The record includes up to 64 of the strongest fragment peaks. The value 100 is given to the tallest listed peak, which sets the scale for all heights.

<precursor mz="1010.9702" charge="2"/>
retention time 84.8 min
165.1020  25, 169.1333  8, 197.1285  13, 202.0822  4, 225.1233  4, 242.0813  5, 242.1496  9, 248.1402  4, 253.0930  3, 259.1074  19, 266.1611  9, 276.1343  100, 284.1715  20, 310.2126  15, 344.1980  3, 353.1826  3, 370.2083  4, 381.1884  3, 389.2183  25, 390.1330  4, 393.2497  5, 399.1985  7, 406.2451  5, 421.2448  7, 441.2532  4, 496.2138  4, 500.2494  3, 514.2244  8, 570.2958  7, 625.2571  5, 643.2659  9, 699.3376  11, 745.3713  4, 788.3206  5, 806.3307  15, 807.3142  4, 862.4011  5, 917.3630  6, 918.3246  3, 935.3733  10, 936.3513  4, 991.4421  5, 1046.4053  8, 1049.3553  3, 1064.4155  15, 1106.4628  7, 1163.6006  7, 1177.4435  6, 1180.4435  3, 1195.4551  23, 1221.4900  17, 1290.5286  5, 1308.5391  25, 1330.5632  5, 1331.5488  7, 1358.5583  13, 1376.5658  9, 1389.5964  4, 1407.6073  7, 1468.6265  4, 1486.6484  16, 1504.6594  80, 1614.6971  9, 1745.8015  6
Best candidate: FQLQPVLMEEYEDDHK [99%]
Elemental formula: C90H133N21O30S
Calculated monoisotopic mass: 2019.9248 Da
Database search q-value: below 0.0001
Ions assigned:
int PV-CO 169.1333
int PV 197.1285
int QL 242.1496
a(2) 248.1402
int DH 253.0930
b(2)-NH3 259.1074
y(2)-H2O 266.1611
b(2) 276.1343
y(2) 284.1715
int PVL 310.2126
int VLM 344.1980
int QLQ 370.2083
y(3)-H2O 381.1884
b(3) 389.2183
int MEE 390.1330
y(3) 399.1985
int PVLM 441.2532
y(4)-H2O 496.2138
b(4)-NH3 500.2494
y(4) 514.2244
int PVLME 570.2958
y(5)-H2O 625.2571
y(5) 643.2659
int PVLMEE 699.3376
y(6)-H2O 788.3206
y(6) 806.3307
y(7)-H2O 917.3630
y(7) 935.3733
y(8)-H2O 1046.4053
y(8) 1064.4155
y(9)-H2O 1177.4435
y(9) 1195.4551
y(10)-H2O 1290.5286
y(10) 1308.5391
y(11)-H2O 1389.5964
y(11) 1407.6073
y(12)-H2O 1486.6484
y(12) 1504.6594
y(13)-H2O 1614.6971
y(14) 1745.8015

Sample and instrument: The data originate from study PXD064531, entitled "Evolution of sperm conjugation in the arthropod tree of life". The sample: organism: Cuerna striata; material: spermatostyles (pooled from several males); extract: SDS-PAGE gel slice, in-gel tryptic digest; fraction: gel slice 3. Peptides were generated by digestion with trypsin. The peptides were measured on Orbitrap Fusion Lumos.